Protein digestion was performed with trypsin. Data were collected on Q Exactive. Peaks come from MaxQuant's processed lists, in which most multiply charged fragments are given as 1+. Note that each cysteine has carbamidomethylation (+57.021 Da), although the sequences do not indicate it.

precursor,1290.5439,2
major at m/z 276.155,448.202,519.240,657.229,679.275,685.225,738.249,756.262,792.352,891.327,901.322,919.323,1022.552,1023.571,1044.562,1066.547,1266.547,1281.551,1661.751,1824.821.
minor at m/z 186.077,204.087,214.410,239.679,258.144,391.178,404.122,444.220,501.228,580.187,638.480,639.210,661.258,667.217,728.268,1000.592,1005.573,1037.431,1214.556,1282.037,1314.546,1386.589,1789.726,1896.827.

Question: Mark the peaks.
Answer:
| m/z | ion |
|---|---|
| 258.144 | y2-H2O+ |
| 276.155 | y2+ |
| 391.178 | y3+ |
| 404.122 | internal CAGD |
| 448.202 | y4+ |
| 501.228 | y5-H2O+ |
| 519.240 | y5+ |
| 657.229 | a5+ |
| 661.258 | y6-H2O+ |
| 667.217 | b5-H2O+ |
| 679.275 | y6+ |
| 685.225 | b5+ |
| 728.268 | a6+ |
| 738.249 | b6-H2O+ |
| 756.262 | b6+ |
| 792.352 | y7+ |
| 891.327 | a7+ |
| 901.322 | b7-H2O+ |
| 919.323 | b7+ |
| 1037.431 | y9+ |
| 1266.547 | y11+ |
| 1281.551 | precursor-H2O++ |
| 1282.037 | precursor-NH3++ |
| 1314.546 | b11+ |
| 1661.751 | y15+ |
| 1824.821 | y16+ |

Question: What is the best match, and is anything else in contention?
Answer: EECEHAYPGQITQNMLCAGDEK (confidence 99%)